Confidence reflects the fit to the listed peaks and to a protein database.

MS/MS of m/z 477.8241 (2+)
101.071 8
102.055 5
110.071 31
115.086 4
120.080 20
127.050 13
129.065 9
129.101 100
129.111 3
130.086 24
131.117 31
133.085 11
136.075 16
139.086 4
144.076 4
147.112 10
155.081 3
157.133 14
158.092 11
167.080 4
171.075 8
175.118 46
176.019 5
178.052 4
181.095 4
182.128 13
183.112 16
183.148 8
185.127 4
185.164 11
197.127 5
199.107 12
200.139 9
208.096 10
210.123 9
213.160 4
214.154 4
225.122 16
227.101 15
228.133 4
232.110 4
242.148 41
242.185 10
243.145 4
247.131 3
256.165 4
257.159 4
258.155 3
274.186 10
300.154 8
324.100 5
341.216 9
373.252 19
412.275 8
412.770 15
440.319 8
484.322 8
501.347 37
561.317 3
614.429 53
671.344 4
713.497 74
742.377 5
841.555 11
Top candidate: IQVIKVVR [firm, 99%]
Mods: none | Formula: C44H83N13O10 | Precursor error: -5.2 ppm | Share of listed intensity explained: 47% | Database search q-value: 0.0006 | Measured neutral mass: 953.634 Da | Stretches of unproven order: none
Peak labels:
- 713.497: y6
- 614.429: y5
- 175.118: y1
- 242.148: b2
- 501.347: y4
- 373.252: y3
- 225.122: b2-NH3
- 412.770: y7-NH3^2
- 841.555: y7
- 158.092: y1-NH3
- 185.164: int(VI-CO)
- 242.185: int(IK)
- 274.186: y2
- 200.139: int(QV-CO)
- 341.216: b3
- 440.319: int(VIKV)
- 484.322: y4-NH3
- 101.071: immonium Q
- 257.159: y2-NH3
- 214.154: a2
- 213.160: int(VI)
- 228.133: int(QV)
- 129.111: immonium R

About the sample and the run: Species of origin: Streptomyces coelicolor A3(2). Experimental condition: strain: A3(2); material: 70S ribosome fraction; genotype: wild type; treatment: untreated. The digesting enzyme was trypsin. Spectra from Q Exactive, fragmentation method HCD.